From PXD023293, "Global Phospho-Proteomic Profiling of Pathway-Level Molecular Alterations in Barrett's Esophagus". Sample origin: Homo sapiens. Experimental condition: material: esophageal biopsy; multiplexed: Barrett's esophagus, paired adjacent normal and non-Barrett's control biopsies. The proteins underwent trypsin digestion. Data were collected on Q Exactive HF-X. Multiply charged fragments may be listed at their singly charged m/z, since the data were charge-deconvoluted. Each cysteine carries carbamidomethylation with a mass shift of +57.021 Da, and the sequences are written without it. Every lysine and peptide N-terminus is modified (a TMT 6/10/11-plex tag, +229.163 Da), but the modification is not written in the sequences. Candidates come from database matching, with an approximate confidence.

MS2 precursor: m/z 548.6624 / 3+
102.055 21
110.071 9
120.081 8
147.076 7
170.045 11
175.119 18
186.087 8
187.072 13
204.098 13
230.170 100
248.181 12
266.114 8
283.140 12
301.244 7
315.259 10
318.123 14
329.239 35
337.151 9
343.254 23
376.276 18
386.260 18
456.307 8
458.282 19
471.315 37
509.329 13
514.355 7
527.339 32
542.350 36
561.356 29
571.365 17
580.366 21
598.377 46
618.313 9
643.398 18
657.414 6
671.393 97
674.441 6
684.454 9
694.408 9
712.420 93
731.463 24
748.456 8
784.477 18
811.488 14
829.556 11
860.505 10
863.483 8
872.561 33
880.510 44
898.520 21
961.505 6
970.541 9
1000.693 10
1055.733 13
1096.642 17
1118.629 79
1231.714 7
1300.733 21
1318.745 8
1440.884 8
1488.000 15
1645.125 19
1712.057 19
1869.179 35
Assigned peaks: y1 (147.076) | y2 (204.098) | y3 (561.356) | y4 (674.441) | y5 (731.463) | y6 (860.505) | b1 (343.254) | b2 (471.315) | b3 (542.350) | b4 (671.393) | b5 (784.477) | b7 (970.541) | b9 (1440.884) | y2-H2O (186.087) | y2-NH3 (187.072) | y4-NH3 (657.414) | a1 (315.259) | a3 (514.355) | a4 (643.398) | immonium E (102.055) | cleaved tag (230.170)
Putative peptide: LQAEIEGLKGQ, 0.99
Modified residues: only the fixed ones
Precursor error: -0.4 ppm
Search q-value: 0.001
Protein: Keratin, type II cytoskeletal 8 (KRT8, P05787)
Residues: 317-327